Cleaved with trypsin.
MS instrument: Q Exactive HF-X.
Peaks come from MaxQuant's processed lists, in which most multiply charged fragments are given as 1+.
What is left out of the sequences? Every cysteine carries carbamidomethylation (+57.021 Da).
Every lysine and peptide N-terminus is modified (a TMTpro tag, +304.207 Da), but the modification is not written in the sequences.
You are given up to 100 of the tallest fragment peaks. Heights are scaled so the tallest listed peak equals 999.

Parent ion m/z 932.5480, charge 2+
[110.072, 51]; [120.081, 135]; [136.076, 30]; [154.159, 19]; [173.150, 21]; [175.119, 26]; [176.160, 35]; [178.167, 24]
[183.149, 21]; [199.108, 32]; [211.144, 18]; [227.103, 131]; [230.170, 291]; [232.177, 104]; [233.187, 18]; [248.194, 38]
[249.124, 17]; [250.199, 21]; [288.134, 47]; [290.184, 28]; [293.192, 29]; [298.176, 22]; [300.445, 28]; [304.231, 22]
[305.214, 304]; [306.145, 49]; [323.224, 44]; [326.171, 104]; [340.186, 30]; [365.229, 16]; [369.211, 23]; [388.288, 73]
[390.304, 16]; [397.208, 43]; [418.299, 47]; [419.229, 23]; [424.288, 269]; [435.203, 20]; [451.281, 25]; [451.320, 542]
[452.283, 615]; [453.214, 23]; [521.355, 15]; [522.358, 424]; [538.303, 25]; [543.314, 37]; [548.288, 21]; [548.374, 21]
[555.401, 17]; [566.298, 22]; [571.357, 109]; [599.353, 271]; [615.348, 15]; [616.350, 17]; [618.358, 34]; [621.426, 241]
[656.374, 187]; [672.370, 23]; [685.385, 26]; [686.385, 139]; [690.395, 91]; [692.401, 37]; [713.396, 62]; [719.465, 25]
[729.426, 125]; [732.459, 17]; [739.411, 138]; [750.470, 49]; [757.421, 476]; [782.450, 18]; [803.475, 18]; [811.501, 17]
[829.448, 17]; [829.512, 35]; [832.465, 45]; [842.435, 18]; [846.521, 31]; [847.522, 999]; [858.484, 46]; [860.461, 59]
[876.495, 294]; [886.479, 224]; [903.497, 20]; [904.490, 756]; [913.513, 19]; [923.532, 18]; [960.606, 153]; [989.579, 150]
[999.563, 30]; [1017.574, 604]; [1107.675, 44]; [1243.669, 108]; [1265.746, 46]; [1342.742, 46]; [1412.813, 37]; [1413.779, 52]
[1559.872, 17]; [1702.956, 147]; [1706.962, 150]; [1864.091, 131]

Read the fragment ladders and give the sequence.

Neutral precursor mass: 1863.081 Da, from m/z 932.5480 at charge 2+.

y ions: C-terminus first, starting mass water plus a proton (19.018):
y1 451.320: +432.302 = K(+304.21)
y2 522.358: +71.038 = A
y3 621.426: +99.068 = V
y4 750.470: +129.044 = E
y5 847.522: +97.052 = P
y6 960.606: +113.084 = L/I
y7 1107.675: +147.069 = F
y9 1265.746: +158.071 = possibly A + S, or G + T (order not shown)
y10 1412.813: +147.067 = F
Subtracting the last y ion from MH+: 451.28 = F with the terminal +304.21

Starting from a proton (1.007), the b series reads from the N-terminus:
b1 452.283: +451.276 = F with the terminal +304.21
b2 599.353: +147.070 = F
b3 656.374: +57.021 = G
b4 757.421: +101.047 = T
b5 904.490: +147.069 = F
b6 1017.574: +113.084 = L/I
b8 1243.669: +226.095 = possibly E + P (order not shown)
b9 1342.742: +99.073 = V
b10 1413.779: +71.037 = A
From: last b ion; to: whole peptide (MH+ - H2O); difference: 432.30 = K(+304.21)

The peptide in the match is FFGTFLPEVAK, at 1863.079 Da by calculation. Telling L from I takes more than these masses.

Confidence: near certain, 99%
Fragment ions: {"120.081": "imm F", "183.149": "LP-CO internal", "199.108": "PE-CO internal", "211.144": "LP internal", "227.103": "PE internal", "249.124": "TF internal", "288.134": "FGT-H2O internal", "305.214": "whole tag", "306.145": "FGT internal", "326.171": "PEV internal", "340.186": "LPE internal", "397.208": "PEVA internal", "419.229": "GTFL internal", "424.288": "a1", "451.320": "y1", "452.283": "b1", "453.214": "FGTF internal", "522.358": "y2", "571.357": "a2", "599.353": "b2", "621.426": "y3", "656.374": "b3", "729.426": "a4", "732.459": "y4-H2O", "739.411": "b4-H2O", "750.470": "y4", "757.421": "b4", "829.512": "y5-H2O", "847.522": "y5", "876.495": "a5", "886.479": "b5-H2O", "904.490": "b5", "960.606": "y6", "989.579": "a6", "999.563": "b6-H2O", "1017.574": "b6", "1107.675": "y7", "1243.669": "b8", "1265.746": "y9", "1342.742": "b9", "1412.813": "y10", "1413.779": "b10", "1864.091": "parent"}